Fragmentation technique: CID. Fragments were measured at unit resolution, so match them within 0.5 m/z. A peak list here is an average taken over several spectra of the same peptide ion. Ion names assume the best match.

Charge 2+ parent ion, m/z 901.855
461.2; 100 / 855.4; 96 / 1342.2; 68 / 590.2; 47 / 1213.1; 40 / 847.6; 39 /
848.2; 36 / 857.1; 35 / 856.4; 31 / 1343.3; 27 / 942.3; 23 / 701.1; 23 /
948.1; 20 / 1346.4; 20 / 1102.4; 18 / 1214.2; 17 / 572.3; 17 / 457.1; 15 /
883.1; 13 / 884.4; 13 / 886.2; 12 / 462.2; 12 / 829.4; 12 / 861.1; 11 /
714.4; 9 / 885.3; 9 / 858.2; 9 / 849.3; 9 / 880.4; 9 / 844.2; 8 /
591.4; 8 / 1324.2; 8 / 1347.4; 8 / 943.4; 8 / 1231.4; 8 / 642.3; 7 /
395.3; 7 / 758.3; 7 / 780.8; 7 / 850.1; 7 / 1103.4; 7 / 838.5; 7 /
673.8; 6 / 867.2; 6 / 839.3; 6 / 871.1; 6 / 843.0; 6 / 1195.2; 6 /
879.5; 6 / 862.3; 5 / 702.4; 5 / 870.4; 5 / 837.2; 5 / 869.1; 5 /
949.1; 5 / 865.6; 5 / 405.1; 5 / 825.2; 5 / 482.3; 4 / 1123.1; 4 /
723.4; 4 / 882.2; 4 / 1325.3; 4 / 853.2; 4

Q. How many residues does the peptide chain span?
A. 16 residues.

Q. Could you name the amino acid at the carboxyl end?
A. It is lysine (K).

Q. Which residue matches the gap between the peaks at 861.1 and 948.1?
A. Peak-to-peak difference 87.0; matches serine (S), residue mass 87.0.

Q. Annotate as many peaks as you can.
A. 461.2 y4, 590.2 y5, 758.3 y7, 855.4 y8, 942.3 y9, 1102.4 y10, 1231.4 y11, 1346.4 y12, 673.8 y12(2+), 723.4 y13(2+), 780.8 y14(2+), 457.1 b4, 701.1 b6, 861.1 b7, 948.1 b8, 1213.1 b11, 1342.2 b12, 837.2 y8-H2O, 714.4 y13-H2O(2+), 843.0 b7-H2O, 1195.2 b11-H2O, 572.3 b5 or y5-H2O, 462.2 y4+i, 856.4 y8+i, 943.4 y9+i, 949.1 b8+i, 1103.4 y10+i, 1214.2 b11+i, 1343.3 b12+i, 1347.4 y12+i

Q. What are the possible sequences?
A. C[Pyro-carbamidomethyl]VDVDEC[Carbamidomethyl]SPPAEPC[Carbamidomethyl]GK
Confidence: near certain

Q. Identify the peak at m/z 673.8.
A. Ion: y12(2+). m/z: 673.8. Corresponds to the last 12 residues (DECSPPAEPCGK), charge 2+.